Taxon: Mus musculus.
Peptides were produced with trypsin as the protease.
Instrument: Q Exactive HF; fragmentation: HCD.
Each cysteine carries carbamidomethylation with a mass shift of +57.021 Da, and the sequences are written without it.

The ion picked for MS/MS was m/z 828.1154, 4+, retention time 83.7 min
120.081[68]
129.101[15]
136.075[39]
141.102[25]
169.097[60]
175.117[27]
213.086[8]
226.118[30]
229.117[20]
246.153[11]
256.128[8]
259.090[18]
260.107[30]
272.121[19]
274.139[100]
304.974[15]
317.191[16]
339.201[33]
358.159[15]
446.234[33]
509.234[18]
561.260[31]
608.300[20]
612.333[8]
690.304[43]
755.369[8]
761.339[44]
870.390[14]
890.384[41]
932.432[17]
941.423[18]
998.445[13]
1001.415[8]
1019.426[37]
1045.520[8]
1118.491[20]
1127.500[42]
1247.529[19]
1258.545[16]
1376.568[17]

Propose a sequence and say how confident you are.
LEHEVFDAGEMFGIMQVEEVEEAEDEAAR, 0.99

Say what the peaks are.
120.081  imm F
175.117  y1
229.117  internal EV
246.153  y2
259.090  internal EE
260.107  internal MQ
272.121  internal EAA
317.191  y3
358.159  internal VEE
446.234  y4
509.234  b4
561.260  y5
608.300  b5
690.304  y6
755.369  b6
761.339  y7
870.390  b7
890.384  y8
941.423  b8
998.445  b9
1001.415  y9-18
1019.426  y9
1118.491  y10
1127.500  b10
1247.529  y11
1258.545  b11
1376.568  y12

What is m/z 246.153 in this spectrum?
The peak at m/z 246.153 is the ion y2, which here means the last 2 residues (AR), charge 1+.

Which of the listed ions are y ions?
y1, y2, y3, y4, y5, y6, y7, y8, y9, y10, y11 and y12.

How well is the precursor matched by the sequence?
The error is -5.0 ppm relative to the theoretical m/z of 828.1195.

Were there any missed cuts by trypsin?
No missed cleavages.